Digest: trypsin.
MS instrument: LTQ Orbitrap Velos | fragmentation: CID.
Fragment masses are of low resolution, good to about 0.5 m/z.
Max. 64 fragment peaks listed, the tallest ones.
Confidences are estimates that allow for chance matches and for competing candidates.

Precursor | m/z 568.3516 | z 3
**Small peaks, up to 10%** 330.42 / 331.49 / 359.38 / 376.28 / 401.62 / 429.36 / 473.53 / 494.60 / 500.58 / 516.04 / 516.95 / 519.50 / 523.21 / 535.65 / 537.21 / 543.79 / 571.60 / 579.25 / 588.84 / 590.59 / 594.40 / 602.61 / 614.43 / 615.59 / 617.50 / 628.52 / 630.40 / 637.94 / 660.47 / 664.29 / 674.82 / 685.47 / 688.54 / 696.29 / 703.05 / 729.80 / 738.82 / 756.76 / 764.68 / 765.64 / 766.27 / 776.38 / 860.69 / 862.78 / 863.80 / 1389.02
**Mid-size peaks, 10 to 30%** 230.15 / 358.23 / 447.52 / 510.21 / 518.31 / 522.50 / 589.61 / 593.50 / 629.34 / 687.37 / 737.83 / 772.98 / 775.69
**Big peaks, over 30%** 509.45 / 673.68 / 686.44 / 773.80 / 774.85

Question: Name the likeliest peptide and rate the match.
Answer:
1. (tmt)-QAAADK(tmt)AAAAK(tmt) (99%)

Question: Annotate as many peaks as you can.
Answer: b1 (358.23), y1 (376.28), y2 (447.52), y6++ (509.45), y3 (518.31), y3 iso1 (519.50), b6++ (522.50), y4 (589.61), y4 iso1 (590.59), b8++ or y8-H2O++ (593.50), y8++ (602.61), b9++ or y9-H2O++ (629.34), y9++ (637.94), y5 (660.47), y10++ (673.68), b5 (686.44), b5 iso1 (687.37)

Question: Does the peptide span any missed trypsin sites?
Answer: 1 missed: after K6.

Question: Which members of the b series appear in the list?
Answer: b1, b5 and b6.

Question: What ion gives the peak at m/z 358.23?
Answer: m/z 358.23 is due to b1, that is, the first residue (Q), charge 1+.

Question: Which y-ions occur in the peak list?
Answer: y1, y2, y3, y4, y5, y6, y8, y9 and y10.